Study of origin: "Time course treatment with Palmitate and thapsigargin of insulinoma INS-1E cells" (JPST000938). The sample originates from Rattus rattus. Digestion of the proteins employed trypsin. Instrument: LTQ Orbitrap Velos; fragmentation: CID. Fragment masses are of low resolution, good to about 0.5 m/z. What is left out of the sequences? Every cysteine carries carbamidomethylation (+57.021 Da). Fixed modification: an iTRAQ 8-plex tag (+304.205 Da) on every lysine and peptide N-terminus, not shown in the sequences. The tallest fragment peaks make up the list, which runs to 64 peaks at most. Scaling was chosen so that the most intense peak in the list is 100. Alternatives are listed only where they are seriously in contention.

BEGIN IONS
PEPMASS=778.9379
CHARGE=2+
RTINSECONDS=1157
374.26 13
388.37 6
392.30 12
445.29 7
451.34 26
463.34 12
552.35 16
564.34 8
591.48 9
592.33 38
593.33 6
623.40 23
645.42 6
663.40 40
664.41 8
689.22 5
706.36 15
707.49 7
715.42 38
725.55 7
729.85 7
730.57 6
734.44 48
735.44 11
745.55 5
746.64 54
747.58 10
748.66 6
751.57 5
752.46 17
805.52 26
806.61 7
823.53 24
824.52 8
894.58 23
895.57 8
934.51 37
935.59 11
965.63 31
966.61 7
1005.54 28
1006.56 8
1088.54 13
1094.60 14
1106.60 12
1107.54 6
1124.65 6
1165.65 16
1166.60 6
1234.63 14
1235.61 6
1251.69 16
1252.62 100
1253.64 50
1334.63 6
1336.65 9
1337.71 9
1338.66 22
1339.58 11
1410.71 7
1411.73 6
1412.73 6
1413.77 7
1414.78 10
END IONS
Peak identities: y1 +K 451.34, y2 +T 552.35, y3 +A 623.40, y4 +E 752.46, y5 +A 823.53, y6 +A 894.58, y7 +A 965.63, y8 +E 1094.60, y9 +A 1165.65, b1 +S 392.30, b2 +A 463.34, b3 +E 592.33, b4 +A 663.40, b5 +A 734.44, b7 +AE 934.51, b8 +A 1005.54, b9 +T 1106.60, b2-H2O 445.29, b4-H2O 645.42, b9-H2O 1088.54, a3 564.34, b6 or y5-H2O 805.52, b3 iso1 593.33, b4 iso1 664.41, y5 iso1 824.52, y6 iso1 895.57, b7 iso1 935.59, y7 iso1 966.61, b8 iso1 1006.56, b9 iso1 1107.54, y9 iso1 1166.60
Peptide: SAEAAAEATK
Conf.: 99%
Other contenders: none
Modified residues: only the fixed ones
Elemental formula: C52[13C]14H113N17[15N]2O23
Precursor error: -3.5 ppm
Cleavages seen: 9 of 9
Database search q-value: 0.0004
Precursor neutral mass: 1555.861 Da